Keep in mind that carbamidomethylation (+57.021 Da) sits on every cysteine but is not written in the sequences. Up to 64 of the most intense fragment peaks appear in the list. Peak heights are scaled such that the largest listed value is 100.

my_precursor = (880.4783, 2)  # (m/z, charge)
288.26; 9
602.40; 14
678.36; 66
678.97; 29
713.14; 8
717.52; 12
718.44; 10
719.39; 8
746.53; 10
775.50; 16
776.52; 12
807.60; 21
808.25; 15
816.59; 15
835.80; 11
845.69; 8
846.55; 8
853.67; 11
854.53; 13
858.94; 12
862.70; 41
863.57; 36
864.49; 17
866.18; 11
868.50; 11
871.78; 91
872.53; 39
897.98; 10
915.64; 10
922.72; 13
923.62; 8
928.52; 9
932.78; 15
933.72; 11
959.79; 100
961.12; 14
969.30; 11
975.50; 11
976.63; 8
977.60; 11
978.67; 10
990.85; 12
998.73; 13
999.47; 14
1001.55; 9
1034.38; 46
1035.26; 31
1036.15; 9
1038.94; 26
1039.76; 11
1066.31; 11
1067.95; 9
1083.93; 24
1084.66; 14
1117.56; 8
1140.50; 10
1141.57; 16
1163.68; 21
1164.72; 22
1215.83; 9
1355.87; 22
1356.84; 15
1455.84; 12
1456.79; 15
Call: QKVQIWLFDQADLR, 99%
Mods: none | Chemical formula: C81H126N22O22 | Monoisotopic mass: 1758.9417 Da | Precursor mass error: +0.2 ppm | Bonds covered: 6 of 13 | Observed mass: 1758.942 Da | Order not fixed by the main ion series: K2-I5, L7-F8, Q10-D12, L13-R14
Fragment annotation: y2 at 288.26; y5 at 602.40; y6 at 717.52; y13 2+ at 816.59; y7-H2O at 846.55; p-H2O 2+ at 871.78; y8 at 977.60; b9-NH3 at 1141.57; y9 at 1163.68; b12-NH3 at 1455.84

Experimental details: The biological material was derived from Chlamydomonas reinhardtii. Sample details: run type: fraction series; strain: UTEX 2337 (cell wall-less); material: whole cells; extract: nuclear extract (CelLytic PN kit); method: size exclusion fractionation (BioSep-SEC-s4000), Orbitrap Fusion; fraction: 27. For digestion, trypsin was used. Fragment m/z values are accurate only to about 0.5.